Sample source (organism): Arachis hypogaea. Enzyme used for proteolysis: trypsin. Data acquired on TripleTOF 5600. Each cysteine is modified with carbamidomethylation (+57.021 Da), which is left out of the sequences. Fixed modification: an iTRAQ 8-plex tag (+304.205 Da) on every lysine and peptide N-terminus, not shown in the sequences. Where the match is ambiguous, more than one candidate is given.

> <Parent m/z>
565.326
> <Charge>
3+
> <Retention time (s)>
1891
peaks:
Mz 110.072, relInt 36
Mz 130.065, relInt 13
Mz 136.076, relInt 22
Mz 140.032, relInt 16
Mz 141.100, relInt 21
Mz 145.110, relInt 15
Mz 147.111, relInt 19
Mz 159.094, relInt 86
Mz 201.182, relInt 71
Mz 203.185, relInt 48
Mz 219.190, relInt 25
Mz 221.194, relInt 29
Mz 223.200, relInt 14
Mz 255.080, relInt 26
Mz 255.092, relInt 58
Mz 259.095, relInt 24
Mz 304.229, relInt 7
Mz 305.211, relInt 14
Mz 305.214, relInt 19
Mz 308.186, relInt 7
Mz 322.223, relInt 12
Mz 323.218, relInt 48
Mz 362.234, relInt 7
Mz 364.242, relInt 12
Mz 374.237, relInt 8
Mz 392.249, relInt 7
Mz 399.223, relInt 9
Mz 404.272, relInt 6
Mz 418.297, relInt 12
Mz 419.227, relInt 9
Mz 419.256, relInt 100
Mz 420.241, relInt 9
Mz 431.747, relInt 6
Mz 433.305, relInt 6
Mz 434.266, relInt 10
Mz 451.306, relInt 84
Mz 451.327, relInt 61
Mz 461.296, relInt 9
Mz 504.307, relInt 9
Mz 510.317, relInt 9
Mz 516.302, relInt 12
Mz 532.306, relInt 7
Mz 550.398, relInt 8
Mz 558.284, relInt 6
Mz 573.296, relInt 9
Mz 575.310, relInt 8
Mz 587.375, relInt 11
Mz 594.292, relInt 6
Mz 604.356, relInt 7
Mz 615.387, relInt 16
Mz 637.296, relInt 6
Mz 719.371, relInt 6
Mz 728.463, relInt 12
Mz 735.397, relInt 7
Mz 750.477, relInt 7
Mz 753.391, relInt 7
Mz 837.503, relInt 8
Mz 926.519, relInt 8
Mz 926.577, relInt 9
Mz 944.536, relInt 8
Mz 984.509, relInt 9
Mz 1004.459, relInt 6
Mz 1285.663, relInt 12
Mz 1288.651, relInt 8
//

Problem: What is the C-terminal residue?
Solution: It is lysine (K).

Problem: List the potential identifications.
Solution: NPVLESWIK (0.99)

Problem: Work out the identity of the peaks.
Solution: 451.327 [y1 +K], 750.477 [y3 +WI], 837.503 [y4 +S], 419.256 [b1 +N], 516.302 [b2 +P], 615.387 [b3 +V], 728.463 [b4 +L], 944.536 [b6 +ES], 433.305 [y1-H2O], 926.519 [b6-H2O], 587.375 [a3], 159.094 [immonium W], 305.214 [cleaved tag]

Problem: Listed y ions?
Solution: y1, y3 and y4.